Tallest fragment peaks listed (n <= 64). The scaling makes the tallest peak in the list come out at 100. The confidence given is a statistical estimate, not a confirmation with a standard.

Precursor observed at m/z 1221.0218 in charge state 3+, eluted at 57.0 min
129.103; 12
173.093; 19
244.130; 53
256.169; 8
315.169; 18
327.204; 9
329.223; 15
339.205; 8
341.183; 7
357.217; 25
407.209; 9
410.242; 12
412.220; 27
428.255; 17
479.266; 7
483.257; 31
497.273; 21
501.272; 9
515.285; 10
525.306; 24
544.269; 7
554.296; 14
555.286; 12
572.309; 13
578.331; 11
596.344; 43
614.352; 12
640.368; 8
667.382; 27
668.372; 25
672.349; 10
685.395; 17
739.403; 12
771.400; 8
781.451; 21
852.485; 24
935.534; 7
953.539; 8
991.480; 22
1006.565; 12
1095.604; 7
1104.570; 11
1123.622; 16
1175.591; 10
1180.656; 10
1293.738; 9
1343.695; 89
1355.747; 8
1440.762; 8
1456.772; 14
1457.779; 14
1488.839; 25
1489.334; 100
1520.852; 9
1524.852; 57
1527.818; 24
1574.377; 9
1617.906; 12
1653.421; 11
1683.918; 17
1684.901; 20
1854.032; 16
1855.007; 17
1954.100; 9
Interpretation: TAAIASVAPGISEALIATAVGLGVAIPAAIGYNLHMTR (high)
Modified residues: none
Elemental formula: C164H274N44O48S
Theoretical neutral mass: 3660.0073 Da
Precursor error: +9.9 ppm
Intensity explained: 49%
Bonds covered: 18 of 37
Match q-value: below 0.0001
Residues whose order the peaks leave open: T1-A2, P9-V20, G21-L22, G23-V24, P27-A28, G31-Y32, N33-L34, M36-R38
Explained peaks: y(12) = 1343.695, b(3) = 244.130, b(7)-18 = 596.344, b(8)-18 = 667.382, b(4) = 357.217, y(30)^2 = 1488.839, y(14) = 1527.818, y(8) = 991.480, b(6)-18 = 497.273, b(36)-17^2 = 1684.901, b(2) = 173.093, y(16) = 1683.918, b(5) = 428.255, b(8) = 685.395, y(18) = 1854.032, y(13)+i = 1457.779, y(13) = 1456.772, b(7) = 614.352, b(5)-18 = 410.242, y(9) = 1104.570, y(10) = 1175.591, y(12)^2 = 672.349, b(6) = 515.285, int AAIA = 327.204, y(3) = 407.209, b(4)-18 = 339.205, int AAI = 256.169, y(6) = 771.400, y(4) = 544.269

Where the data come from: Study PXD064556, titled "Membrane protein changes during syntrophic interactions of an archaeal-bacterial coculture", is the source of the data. Species listed for the study: Nitratidesulfovibrio vulgaris str. Hildenborough and Methanococcus maripaludis S2. Recorded for this sample: material: whole cells; medium: CCMA medium, anaerobic, 37 °C; time: stationary phase. The sample was digested using trypsin. Note that the data were acquired on Orbitrap Exploris 480 with HCD fragmentation.